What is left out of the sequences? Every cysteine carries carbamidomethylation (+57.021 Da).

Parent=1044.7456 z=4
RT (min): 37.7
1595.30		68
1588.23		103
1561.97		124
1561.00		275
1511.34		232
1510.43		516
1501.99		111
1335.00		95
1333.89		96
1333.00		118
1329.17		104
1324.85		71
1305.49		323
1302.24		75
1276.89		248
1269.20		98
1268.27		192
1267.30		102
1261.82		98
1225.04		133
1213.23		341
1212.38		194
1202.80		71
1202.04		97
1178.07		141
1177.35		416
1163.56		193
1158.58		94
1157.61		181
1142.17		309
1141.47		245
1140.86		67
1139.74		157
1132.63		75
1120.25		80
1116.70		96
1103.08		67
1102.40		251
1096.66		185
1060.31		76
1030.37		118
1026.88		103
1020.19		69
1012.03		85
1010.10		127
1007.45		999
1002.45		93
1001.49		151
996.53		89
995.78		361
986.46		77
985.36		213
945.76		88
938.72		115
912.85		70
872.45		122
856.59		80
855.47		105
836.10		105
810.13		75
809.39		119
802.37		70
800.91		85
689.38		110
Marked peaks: no assignments
What it could be: unidentified

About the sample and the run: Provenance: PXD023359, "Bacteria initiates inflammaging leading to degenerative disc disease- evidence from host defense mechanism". The material is from Homo sapiens. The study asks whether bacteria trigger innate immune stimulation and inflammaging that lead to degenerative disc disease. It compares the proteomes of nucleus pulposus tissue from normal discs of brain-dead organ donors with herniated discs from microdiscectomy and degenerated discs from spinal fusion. Recorded for this sample: clinical group: herniated disc. The proteins underwent trypsin digestion. Spectra from LTQ Orbitrap Velos, fragmentation method CID. Fragment masses are of low resolution, good to about 0.5 m/z.